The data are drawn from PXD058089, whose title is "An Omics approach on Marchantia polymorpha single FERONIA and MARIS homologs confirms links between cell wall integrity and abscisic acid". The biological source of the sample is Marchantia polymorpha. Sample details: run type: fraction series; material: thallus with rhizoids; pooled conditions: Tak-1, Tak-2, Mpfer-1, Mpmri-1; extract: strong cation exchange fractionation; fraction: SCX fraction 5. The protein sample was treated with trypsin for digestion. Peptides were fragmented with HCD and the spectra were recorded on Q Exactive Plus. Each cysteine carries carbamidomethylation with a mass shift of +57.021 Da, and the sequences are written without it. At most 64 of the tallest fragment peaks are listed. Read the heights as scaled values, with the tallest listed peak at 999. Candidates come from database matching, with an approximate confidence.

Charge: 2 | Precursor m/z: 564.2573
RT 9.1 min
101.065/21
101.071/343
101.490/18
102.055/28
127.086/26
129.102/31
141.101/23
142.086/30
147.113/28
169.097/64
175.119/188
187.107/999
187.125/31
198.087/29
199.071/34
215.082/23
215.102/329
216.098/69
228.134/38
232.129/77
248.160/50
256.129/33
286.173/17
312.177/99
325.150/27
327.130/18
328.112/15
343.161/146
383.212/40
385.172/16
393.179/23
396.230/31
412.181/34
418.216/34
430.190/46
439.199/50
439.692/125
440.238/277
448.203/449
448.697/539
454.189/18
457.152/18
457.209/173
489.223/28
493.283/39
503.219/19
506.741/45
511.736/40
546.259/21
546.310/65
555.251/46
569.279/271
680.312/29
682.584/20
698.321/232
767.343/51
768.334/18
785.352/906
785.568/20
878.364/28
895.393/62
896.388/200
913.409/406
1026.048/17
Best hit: DVQSEEGAHR
Est. probability: 99%
Mods: none
Molecular formula: C44H70N16O19
Monoisotopic mass: 1126.5003 Da
Bond coverage: 9 of 9
Measured neutral mass: 1126.500 Da
Labelled peaks: [(101.07, "immonium Q"), (102.06, "immonium E"), (175.12, "y1"), (187.11, "a2"), (198.09, "int QS-H2O"), (215.10, "b2"), (216.10, "int QS"), (228.13, "int VQ"), (312.18, "y2"), (325.15, "b3-H2O"), (343.16, "b3"), (383.21, "y3"), (393.18, "y7 2+"), (412.18, "b4-H2O"), (430.19, "b4"), (440.24, "y4"), (448.20, "y8-H2O 2+"), (448.70, "y8-NH3 2+"), (457.21, "y8 2+"), (506.74, "y9 2+"), (555.25, "prec-H2O 2+"), (569.28, "y5"), (680.31, "y6-H2O"), (698.32, "y6"), (767.34, "y7-H2O"), (785.35, "y7"), (895.39, "y8-H2O"), (896.39, "y8-NH3"), (913.41, "y8")]